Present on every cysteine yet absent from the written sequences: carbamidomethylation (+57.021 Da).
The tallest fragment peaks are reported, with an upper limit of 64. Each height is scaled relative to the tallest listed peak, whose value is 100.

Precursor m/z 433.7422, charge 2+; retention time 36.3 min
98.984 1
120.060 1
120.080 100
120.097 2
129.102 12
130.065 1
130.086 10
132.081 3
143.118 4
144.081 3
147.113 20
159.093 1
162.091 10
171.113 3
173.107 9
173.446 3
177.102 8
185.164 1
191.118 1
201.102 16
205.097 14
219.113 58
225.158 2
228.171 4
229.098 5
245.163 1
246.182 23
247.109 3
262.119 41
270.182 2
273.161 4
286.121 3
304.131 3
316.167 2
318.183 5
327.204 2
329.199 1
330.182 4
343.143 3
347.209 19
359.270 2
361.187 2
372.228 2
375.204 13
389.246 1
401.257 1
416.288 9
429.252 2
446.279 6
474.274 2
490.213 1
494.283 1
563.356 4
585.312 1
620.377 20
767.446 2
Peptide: [Acetyl]-GFGFGLVK
Confidence: 0.85
Precursor error: +0.1 ppm
Share of listed intensity explained: 77%
Source protein: Non-selective voltage-gated ion channel VDAC2 (Vdac2, Q60930)
Location: 33-40
Organism: Mus musculus
Order not fixed by the main ion series: none
Fragment annotation: 120.080 (F immonium); 219.113 (a2); 262.119 (int(GFG)); 246.182 (y2); 620.377 (y6); 147.113 (y1); 205.097 (int(FG)); 375.204 (int(GFGL)); 129.102 (y1-H2O); 130.086 (y1-NH3); 416.288 (y4); 177.102 (int(FG-CO)); 318.183 (int(FGL)); 229.098 (b2-H2O); 563.356 (y5); 143.118 (int(GL-CO)); 228.171 (y2-H2O); 247.109 (b2); 171.113 (int(GL)); 286.121 (b3-H2O); 304.131 (b3); 359.270 (y3); 270.182 (int(GLV)); 767.446 (y7); 490.213 (b5-H2O)

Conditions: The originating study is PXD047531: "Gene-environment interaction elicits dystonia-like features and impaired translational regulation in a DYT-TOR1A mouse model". The sample was prepared from Mus musculus. The enzyme used for digestion was trypsin. Fragment spectra were generated by HCD and measured on Orbitrap Fusion.